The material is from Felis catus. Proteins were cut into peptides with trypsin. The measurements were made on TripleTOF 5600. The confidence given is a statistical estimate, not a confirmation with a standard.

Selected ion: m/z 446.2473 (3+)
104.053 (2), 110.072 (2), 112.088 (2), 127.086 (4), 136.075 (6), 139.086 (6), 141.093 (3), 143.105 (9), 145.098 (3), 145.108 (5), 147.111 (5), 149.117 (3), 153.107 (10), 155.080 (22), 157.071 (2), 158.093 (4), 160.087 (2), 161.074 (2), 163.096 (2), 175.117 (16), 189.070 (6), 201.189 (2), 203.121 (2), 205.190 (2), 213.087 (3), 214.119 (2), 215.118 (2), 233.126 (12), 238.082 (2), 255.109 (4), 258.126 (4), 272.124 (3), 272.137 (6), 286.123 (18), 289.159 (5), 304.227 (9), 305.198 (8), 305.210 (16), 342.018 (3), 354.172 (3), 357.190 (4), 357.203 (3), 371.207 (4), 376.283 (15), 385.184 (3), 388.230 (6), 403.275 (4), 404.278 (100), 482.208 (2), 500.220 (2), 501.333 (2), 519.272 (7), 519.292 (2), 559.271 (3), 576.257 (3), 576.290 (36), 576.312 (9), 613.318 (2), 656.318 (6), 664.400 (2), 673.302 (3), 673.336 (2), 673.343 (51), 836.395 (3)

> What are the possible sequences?
(+304.21)-VPYPGMVNR
How sure: firm

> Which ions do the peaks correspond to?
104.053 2 immonium M
110.072 2 unassigned
112.088 2 immonium R-NH3
127.086 4 int PG-CO
136.075 6 immonium Y
139.086 6 unassigned
141.093 3 unassigned
143.105 9 unassigned
145.098 3 unassigned
145.108 5 unassigned
147.111 5 unassigned
149.117 3 unassigned
153.107 10 unassigned
155.080 22 int PG
157.071 2 unassigned
158.093 4 y1-NH3
160.087 2 unassigned
161.074 2 int GM-CO
163.096 2 unassigned
175.117 16 y1
189.070 6 int GM
201.189 2 unassigned
203.121 2 unassigned
205.190 2 unassigned
213.087 3 unassigned
214.119 2 int VN
215.118 2 unassigned
233.126 12 unassigned
238.082 2 unassigned
255.109 4 unassigned
258.126 4 unassigned
272.124 3 unassigned
272.137 6 y2-NH3
286.123 18 int PGM
289.159 5 y2
304.227 9 unassigned
305.198 8 unassigned
305.210 16 tag ion
342.018 3 unassigned
354.172 3 unassigned
357.190 4 unassigned
357.203 3 unassigned
371.207 4 y3-NH3
376.283 15 a1
385.184 3 unassigned
388.230 6 y3
403.275 4 unassigned
404.278 100 b1
482.208 2 unassigned
500.220 2 unassigned
501.333 2 b2
519.272 7 y4
519.292 2 unassigned
559.271 3 y5-NH3
576.257 3 unassigned
576.290 36 y5
576.312 9 unassigned
613.318 2 unassigned
656.318 6 y6-NH3
664.400 2 b3
673.302 3 unassigned
673.336 2 unassigned
673.343 51 y6
836.395 3 y7

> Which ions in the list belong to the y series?
y1, y2, y3, y4, y5, y6 and y7.

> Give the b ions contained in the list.
b1, b2 and b3.

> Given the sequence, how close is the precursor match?
-5.6 ppm, based on a calculated m/z of 446.2498.